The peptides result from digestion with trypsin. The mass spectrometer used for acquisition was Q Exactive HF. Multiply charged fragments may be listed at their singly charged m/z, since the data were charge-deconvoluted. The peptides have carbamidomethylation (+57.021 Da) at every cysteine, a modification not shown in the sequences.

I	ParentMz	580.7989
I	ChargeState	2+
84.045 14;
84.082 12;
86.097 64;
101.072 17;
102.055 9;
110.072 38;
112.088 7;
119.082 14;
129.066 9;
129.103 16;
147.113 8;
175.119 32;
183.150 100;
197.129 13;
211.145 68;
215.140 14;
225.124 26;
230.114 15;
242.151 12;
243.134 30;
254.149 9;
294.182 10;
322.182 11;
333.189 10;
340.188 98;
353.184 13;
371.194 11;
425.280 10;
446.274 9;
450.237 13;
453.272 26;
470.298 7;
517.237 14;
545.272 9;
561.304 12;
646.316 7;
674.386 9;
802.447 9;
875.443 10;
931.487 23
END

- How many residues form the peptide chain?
  Residue count: 10.

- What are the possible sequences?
  1. TQEQLDSALR (0.99)

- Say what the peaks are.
  immonium E-H2O (84.05); immonium L/I (86.10); immonium Q (101.07); immonium E (102.06); immonium R-NH3 (112.09); y(1) (175.12); b(2) (230.11); internal EQL-H2O (353.18); internal EQL (371.19); y(4) (446.27); y(5) (561.30); y(6) (674.39); y(7) (802.45); y(8) (931.49)

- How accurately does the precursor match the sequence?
  The calculated m/z is 580.7989, so the error is -0.1 ppm.

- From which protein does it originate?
  General stress protein 69 (yhdN5, A0ABY3Z0L2), residues 290 to 299.

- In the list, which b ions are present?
  b2.